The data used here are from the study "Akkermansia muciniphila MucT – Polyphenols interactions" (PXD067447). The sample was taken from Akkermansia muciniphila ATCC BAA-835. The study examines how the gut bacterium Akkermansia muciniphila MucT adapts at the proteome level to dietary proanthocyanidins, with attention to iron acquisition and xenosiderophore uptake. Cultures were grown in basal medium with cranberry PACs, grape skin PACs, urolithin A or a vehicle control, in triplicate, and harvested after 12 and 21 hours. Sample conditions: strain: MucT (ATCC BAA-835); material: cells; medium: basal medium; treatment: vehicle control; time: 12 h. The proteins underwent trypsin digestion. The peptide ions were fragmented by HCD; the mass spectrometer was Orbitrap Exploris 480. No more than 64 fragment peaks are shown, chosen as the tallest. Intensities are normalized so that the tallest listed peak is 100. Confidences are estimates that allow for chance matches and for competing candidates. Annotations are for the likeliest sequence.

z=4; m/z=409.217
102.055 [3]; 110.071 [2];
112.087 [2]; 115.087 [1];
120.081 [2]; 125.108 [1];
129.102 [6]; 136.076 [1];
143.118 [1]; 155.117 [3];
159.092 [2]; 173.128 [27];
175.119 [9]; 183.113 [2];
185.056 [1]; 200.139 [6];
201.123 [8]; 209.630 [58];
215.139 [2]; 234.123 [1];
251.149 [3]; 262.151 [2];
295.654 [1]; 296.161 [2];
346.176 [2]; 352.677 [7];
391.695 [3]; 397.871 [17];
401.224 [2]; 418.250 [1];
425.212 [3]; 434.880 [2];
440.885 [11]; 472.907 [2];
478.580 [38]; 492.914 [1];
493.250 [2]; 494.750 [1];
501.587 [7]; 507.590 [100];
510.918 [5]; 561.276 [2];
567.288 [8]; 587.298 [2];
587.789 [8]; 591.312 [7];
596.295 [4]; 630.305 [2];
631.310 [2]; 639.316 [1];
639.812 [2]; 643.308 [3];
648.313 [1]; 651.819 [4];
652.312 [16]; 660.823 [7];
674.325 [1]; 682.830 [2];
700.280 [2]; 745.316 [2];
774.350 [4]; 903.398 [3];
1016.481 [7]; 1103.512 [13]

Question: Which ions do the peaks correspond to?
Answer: [(175.119, "y1 +R"), (418.250, "y3 +SR"), (209.630, "y3²⁺"), (295.654, "y5²⁺ +GD"), (346.176, "y6²⁺ +T"), (425.212, "y8²⁺ +GT"), (397.871, "y10³⁺ +WR"), (660.823, "y11²⁺ +E"), (440.885, "y11³⁺"), (478.580, "y12³⁺ +L"), (507.590, "y13³⁺ +S"), (201.123, "b2 +LS"), (652.312, "b12²⁺"), (401.224, "y3-NH3"), (674.325, "y6-NH3"), (494.750, "y9-NH3²⁺"), (587.298, "y10-H2O²⁺"), (587.789, "y10-NH3²⁺"), (651.819, "y11-H2O²⁺"), (183.113, "b2-H2O"), (643.308, "b12-H2O²⁺"), (173.128, "a2"), (102.055, "imm(E)"), (112.087, "imm(R-NH3)"), (159.092, "imm(W)")]

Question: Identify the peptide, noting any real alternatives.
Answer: LSLEWRGTTGDSRR - 0.99

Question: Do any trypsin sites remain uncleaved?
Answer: 2 altogether: after R6 and R13.

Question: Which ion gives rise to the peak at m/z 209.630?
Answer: Ion y3²⁺ is the peak at m/z 209.630: the last 3 residues (SRR), charge 2+.

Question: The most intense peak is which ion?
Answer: The ion observed at m/z 507.590 is y13³⁺. It represents the last 13 residues (SLEWRGTTGDSRR), charge 3+.